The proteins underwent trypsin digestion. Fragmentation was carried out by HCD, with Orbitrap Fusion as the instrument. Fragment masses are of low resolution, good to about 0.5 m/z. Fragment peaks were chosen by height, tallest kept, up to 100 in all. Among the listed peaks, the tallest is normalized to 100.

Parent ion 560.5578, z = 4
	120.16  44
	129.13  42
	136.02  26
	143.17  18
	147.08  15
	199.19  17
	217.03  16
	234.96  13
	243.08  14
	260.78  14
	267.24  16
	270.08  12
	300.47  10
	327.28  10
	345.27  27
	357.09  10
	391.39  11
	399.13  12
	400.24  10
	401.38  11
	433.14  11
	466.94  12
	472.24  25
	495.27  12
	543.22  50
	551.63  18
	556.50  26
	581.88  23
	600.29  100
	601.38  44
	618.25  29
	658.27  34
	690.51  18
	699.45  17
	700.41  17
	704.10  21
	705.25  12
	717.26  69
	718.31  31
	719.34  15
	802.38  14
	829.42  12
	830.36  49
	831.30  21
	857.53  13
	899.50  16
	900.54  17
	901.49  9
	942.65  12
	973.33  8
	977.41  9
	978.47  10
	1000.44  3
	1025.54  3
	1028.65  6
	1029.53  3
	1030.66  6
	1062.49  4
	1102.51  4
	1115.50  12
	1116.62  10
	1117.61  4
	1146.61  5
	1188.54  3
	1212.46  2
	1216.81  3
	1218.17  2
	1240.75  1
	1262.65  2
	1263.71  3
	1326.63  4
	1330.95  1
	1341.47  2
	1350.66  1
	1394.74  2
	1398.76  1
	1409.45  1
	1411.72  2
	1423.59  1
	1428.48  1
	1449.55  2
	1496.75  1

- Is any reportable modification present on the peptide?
  No, nothing to report.

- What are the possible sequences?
  STSRDAVLFFSESLVPTVRK
Match confidence: 0.99

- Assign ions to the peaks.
  147.08 -> y1, 600.29 -> y5, 699.45 -> y6, 899.50 -> y8, 1028.65 -> y9, 1115.50 -> y10, 1262.65 -> y11, 217.03 -> b4 2+, 618.25 -> b6, 717.26 -> b7, 830.36 -> b8, 977.41 -> b9, 129.13 -> y1-H2O, 802.38 -> a8 or y14-H2O 2+, 120.16 -> F immonium, 601.38 -> y5 isotope, 718.31 -> b7 isotope, 831.30 -> b8 isotope, 1029.53 -> y9 isotope, 1116.62 -> y10 isotope